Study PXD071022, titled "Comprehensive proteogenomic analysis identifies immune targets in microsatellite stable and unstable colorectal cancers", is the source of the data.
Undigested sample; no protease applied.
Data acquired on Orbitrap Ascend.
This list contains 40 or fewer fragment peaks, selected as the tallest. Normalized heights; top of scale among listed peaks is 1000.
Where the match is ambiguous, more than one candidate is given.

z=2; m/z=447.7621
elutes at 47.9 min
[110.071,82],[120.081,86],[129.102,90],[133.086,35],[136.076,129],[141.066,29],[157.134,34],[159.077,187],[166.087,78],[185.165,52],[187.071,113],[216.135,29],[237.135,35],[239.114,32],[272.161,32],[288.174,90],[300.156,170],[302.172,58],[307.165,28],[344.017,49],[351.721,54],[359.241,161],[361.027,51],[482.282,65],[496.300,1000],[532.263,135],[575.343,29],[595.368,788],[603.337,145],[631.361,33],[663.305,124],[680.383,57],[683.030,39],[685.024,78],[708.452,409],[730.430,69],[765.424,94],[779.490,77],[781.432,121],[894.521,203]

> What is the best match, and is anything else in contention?
DALVHARL 99%

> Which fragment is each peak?
496.300 -> y(4), 595.368 -> y(5), 708.452 -> y(6), 894.521 -> precursor, 159.077 -> a(2), 300.156 -> b(3), 359.241 -> y(3), 187.071 -> b(2), 110.071 -> Imm-H, 779.490 -> y(7), 237.135 -> int. VH, 272.161 -> a(3)

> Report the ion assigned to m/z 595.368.
Identity of m/z 595.368: y(5) - the last 5 residues (VHARL), charge 1+.

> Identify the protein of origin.
Mediator of RNA polymerase II transcription subunit 14 (MED14, O60244), residues 142 to 149.